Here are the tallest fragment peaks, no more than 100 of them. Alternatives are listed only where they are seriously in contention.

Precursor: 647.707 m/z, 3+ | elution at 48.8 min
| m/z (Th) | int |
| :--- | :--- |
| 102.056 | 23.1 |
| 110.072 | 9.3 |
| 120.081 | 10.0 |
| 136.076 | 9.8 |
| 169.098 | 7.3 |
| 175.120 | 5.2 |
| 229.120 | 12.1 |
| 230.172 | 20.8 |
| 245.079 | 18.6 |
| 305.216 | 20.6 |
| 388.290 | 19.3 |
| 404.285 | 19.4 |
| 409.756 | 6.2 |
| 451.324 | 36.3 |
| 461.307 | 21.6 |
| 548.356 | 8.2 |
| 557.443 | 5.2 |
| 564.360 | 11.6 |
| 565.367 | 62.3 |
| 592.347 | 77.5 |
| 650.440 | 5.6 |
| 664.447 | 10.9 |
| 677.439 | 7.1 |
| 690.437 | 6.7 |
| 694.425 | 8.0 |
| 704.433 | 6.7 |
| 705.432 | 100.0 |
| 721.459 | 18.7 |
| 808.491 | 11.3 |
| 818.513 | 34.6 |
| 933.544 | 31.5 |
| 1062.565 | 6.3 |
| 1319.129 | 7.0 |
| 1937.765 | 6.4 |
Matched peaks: 451.324: y1 +K[+304.2071], 565.367: y2 +N, 721.459: y4 +GV, 808.491: y5 +S, 404.285: b1 +[+304.2071]-V, 461.307: b2 +G, 592.347: b3 +M, 705.432: b4 +L, 818.513: b5 +L, 933.544: b6 +D, 704.433: y4-NH3, 677.439: a4, 229.120: int(LD), 245.079: int(DE), 102.056: imm E, 305.216: whole tag
Putative peptide: [+304.2071]-VGMLLDEASGVNK[+304.2071]
Assignment confidence: very high, 99%
Molecular formula: C72[13C]14H147N17[15N]4O26S
Theoretical neutral mass: 1940.0898 Da
Share of listed intensity explained: 75%
From protein: Exosome complex component 10 (Exosc10, P56960)
Residues: 124-136

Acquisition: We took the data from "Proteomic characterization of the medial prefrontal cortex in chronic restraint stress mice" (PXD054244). The specimen is from Mus musculus. Experimental condition: material: medial prefrontal cortex. Proteolysis was carried out with trypsin. The measurements were made on Orbitrap Fusion Lumos.